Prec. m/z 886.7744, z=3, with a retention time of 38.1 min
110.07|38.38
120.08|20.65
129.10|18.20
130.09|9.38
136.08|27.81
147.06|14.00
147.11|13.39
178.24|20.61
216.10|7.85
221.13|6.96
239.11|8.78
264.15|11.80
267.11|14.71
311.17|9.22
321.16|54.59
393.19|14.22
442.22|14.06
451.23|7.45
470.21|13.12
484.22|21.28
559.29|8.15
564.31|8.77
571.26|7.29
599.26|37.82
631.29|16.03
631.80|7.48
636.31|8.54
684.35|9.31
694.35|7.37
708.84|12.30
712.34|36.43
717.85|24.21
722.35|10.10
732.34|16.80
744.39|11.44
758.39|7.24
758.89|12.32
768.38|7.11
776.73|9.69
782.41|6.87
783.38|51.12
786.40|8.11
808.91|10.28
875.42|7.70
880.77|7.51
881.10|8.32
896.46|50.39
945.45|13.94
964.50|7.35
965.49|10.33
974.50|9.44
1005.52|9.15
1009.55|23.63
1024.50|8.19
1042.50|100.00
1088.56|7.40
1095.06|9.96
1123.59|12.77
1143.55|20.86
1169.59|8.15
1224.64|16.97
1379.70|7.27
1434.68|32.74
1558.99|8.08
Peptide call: FGQHELAIINTPGHTPGGVTFYC(pam)K
Match probability: 90%
Modified residues: propionamide on C23
Elemental formula: C121H180N32O34S
Mass error: -1.8 ppm
Explained intensity: 82%
Backbone bonds with an ion: 16 of 23
Matched peaks: 1042.50 = y9; 321.16 = y2; 783.38 = b7; 896.46 = b8; 110.07 = imm. H; 599.26 = b5; 712.34 = b6; 1434.68 = y13; 136.08 = imm. Y; 717.85 = y13^2; 1009.55 = b9; 484.22 = y3; 1143.55 = y10; 120.08 = imm. F; 129.10 = y1-H2O; 1224.64 = b11; 732.34 = y5; 631.29 = y4; 267.11 = HE internal; 393.19 = TPGH internal; 442.22 = a4; 945.45 = y8; 147.11 = y1; 470.21 = b4; 1123.59 = b10; 758.89 = b14^2 iso1; 708.84 = y13-H2O^2; 808.91 = b15^2; 1095.06 = y20^2; 130.09 = y1-NH3; 684.35 = a6; 311.17 = PGGV internal; 1005.52 = b20-H2O^2; 239.11 = HT internal; 881.10 = precursor-NH3^3; 1024.50 = y9-H2O; 559.29 = PGGVTF internal; 1169.59 = b22^2; 216.10 = NT internal; 880.77 = precursor-H2O^3; 631.80 = y11-H2O^2; 451.23 = HELA internal; 571.26 = a5; 758.39 = b14^2

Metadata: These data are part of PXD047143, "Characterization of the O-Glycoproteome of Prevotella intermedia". Sample organism: Prevotella intermedia ATCC 25611 = DSM 20706. Prevotella intermedia was fractionated into membrane, soluble, detergent-extracted inner membrane and outer membrane vesicle samples to characterise its O-glycoproteome. Some membrane and vesicle samples were partially deglycosylated with trifluoromethanesulfonic acid. Proteins were separated by SDS-PAGE into 12 gel segments, digested and analysed by LC-MS/MS. Cells lysed and fractionated; SDS-PAGE into 12 gel segments, in-gel trypsin digestion; Dionex UHPLC with Orbitrap Fusion Lumos, FAIMS, HCD/CID/ETD/EThcD. Conditions of this sample: strain: ATCC 25611. The peptides come from proteins digested with trypsin. Acquired on Orbitrap Fusion Lumos with HCD.